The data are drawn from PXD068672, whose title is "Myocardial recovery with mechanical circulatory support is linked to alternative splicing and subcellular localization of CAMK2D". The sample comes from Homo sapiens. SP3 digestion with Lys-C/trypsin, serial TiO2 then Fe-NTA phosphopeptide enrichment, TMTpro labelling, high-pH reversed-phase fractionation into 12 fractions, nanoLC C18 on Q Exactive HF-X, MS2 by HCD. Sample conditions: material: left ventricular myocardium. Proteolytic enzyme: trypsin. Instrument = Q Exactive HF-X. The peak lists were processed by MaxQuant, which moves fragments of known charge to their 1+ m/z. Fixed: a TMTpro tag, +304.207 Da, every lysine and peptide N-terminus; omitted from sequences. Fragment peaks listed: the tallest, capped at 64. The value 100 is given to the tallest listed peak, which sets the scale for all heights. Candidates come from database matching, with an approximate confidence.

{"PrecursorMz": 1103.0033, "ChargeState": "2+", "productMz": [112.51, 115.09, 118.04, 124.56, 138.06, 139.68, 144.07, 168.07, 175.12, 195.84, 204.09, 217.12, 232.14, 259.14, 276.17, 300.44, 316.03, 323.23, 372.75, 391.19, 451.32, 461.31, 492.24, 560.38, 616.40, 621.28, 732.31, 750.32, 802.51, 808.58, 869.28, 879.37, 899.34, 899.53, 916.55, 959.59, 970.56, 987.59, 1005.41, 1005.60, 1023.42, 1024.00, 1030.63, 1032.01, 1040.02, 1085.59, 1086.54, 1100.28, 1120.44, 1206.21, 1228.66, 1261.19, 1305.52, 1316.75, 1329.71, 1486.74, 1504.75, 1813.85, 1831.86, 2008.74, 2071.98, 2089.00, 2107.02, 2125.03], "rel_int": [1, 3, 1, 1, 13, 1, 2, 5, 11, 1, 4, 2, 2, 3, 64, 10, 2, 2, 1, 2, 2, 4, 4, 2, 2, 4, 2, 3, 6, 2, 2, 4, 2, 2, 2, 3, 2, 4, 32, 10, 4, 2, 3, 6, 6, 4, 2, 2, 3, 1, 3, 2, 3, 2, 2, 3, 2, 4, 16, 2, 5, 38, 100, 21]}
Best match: RVIENADGS[+79.9663]EEETDTR
P(correct): 99%
Formula: C79[13C]7H143N24[15N]2O39P
Matched intensity: 40%
Backbone bonds with an ion: 12 of 15
From protein: Myosin-11 (MYH11, P35749)
Location: 1946-1961
Neutral mass: 2203.992 Da
Order taken from the database: I3-E4, D7-S9
Peak assignments: {"y1": 175.12, "y2-NH3": 259.14, "y2": 276.17, "y3": 391.19, "b1": 461.31, "y4": 492.24, "b2": 560.38, "y5": 621.28, "y6-H2O": 732.31, "y6": 750.32, "b4": 802.51, "y7": 879.37, "b5-NH3": 899.53, "b5": 916.55, "a6": 959.59, "b6-NH3": 970.56, "b6": 987.59, "y9-H3PO4": 1005.41, "b7-NH3": 1085.59, "y10-H3PO4": 1120.44, "b9-H3PO4": 1228.66, "y12-H3PO4": 1305.52, "b11-H3PO4": 1486.74, "b14-H3PO4": 1831.86}